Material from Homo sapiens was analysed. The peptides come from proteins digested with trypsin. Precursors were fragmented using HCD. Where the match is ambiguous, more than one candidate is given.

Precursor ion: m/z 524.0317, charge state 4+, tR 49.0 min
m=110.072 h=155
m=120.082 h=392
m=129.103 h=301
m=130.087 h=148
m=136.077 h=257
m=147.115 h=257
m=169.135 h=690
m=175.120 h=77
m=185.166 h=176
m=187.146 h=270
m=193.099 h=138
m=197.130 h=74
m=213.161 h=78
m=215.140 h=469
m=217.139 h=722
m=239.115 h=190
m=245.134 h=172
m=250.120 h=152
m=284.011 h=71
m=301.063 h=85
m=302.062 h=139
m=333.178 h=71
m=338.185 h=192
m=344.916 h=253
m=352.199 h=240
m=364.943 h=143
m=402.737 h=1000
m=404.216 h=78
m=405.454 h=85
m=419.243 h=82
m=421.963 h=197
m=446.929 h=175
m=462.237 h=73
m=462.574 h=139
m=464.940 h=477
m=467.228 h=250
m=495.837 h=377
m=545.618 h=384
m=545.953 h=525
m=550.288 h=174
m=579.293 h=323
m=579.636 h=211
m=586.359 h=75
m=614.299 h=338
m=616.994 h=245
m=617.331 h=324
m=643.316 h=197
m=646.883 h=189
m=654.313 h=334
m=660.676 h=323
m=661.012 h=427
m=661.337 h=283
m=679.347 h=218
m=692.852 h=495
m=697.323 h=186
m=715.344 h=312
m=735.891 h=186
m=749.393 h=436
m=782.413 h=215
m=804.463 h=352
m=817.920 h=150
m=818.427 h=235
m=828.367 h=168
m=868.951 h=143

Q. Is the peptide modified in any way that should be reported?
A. No.

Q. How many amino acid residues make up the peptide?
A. The peptide has 18 residues.

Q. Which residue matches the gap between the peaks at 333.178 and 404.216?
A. The spacing comes out at 71.038. That corresponds to alanine (A), residue mass 71.037.

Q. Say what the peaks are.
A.
147.12,y1
333.18,y3
404.22,y4
654.31,y6
782.41,y7
643.32,y11(2+)
692.85,y12(2+)
462.24,y12(3+)
749.39,y13(2+)
817.92,y14(2+)
545.62,y14(3+)
579.29,y15(3+)
616.99,y16(3+)
660.68,y17(3+)
245.13,b2
129.10,y1-H2O
130.09,y1-NH3
217.14,a2
352.20,internal ITH
110.07,immonium H
120.08,immonium F
136.08,immonium Y
545.95,y14(3+)+i
617.33,y16(3+)+i
661.01,y17(3+)+i
818.43,y14(2+)+i

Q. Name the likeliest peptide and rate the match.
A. LMITHIVNQNFKSYAGEK
Estimated probability: 99%